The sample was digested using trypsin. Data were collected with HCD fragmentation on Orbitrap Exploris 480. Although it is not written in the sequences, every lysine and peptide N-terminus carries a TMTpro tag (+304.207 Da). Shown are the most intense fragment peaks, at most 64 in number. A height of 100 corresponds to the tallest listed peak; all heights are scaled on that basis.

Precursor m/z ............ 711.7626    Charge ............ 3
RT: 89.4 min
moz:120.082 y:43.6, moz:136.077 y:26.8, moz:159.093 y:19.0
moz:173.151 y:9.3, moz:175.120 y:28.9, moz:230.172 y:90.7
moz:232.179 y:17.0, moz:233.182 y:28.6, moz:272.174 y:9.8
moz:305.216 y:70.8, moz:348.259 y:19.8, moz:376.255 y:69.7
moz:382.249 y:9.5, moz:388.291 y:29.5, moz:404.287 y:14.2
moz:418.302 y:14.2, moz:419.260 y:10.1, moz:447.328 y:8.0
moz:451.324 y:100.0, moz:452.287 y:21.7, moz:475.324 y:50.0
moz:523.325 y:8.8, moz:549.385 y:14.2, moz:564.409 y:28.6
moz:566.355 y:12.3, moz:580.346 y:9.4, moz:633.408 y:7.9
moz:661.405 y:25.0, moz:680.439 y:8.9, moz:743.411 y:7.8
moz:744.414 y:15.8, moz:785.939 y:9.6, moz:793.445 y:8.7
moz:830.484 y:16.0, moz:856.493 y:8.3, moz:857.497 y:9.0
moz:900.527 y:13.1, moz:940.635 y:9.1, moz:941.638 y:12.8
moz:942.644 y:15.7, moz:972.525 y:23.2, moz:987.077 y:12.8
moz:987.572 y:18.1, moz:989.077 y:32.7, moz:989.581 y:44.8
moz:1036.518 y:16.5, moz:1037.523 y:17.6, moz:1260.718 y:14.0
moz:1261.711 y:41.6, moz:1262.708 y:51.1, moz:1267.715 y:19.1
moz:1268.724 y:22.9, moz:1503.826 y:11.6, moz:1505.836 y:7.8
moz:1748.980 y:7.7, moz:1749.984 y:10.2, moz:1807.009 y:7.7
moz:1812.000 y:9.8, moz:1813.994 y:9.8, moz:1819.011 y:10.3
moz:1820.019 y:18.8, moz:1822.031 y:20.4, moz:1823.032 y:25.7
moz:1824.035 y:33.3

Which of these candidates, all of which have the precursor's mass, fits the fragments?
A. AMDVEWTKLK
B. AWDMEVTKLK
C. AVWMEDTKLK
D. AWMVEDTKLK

AVWMEDTKLK (C). Matching b and y ions: 5 for A, 5 for B, 7 for C and 5 for D.

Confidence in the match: very high
Fragment assignments: 451.32 is y1 | 305.22 is cleaved tag | 376.26 is b1 | 475.32 is b2 | 564.41 is y2 | 661.41 is b3 | 348.26 is a1 | 159.09 is imm W | 1037.52 is b6 iso1 | 1036.52 is b6 | 549.39 is y4^2 | 447.33 is a2 | 633.41 is a3